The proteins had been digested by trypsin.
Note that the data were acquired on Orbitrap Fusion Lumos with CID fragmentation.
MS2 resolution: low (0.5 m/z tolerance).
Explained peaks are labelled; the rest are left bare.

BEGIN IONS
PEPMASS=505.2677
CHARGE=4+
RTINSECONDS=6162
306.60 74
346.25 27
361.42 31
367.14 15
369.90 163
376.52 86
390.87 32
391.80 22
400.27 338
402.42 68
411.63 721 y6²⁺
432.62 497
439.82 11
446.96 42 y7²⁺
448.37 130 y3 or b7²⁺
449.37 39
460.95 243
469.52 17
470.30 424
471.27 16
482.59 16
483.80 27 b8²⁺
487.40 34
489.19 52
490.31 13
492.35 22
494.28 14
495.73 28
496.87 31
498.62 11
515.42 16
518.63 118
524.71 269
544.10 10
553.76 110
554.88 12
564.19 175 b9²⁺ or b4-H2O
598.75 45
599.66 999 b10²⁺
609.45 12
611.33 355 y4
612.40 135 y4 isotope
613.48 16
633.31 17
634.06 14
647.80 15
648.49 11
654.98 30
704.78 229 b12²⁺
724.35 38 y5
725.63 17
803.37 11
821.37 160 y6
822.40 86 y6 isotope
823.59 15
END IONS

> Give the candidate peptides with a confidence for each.
1) [TMT6plex]-AHGSSILAC[Carbamidomethyl]APLYSWR - 99%